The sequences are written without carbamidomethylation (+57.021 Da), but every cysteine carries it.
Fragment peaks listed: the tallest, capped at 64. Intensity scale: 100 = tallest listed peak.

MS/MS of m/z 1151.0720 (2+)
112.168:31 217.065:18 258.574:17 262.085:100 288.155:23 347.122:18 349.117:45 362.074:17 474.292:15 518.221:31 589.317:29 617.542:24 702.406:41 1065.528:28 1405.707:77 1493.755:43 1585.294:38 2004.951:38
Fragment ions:
  474.29 y4
  589.32 y5
  702.41 y6
  1405.71 y13
  262.09 b2
  349.12 b3
  288.16 internal SLS
  518.22 internal PSFAD
Top hit: M(ox)NSLSLFSPSFADSVIDVLDK (high, 90%)
Chemical formula: C102H161N23O35S
Calculated monoisotopic mass: 2300.1246 Da
Backbone bonds with an ion: 6 of 20
Residues the ladder does not order: M1-N2, L4-S8, P9-V15, V18-K21

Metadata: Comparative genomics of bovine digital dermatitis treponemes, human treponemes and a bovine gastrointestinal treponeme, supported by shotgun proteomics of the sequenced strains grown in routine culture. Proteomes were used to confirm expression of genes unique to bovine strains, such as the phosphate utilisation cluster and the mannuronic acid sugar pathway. Conditions of this sample: organism: Treponema pedis; material: cell pellet. Protein digestion was performed with trypsin. Acquisition instrument: Q Exactive.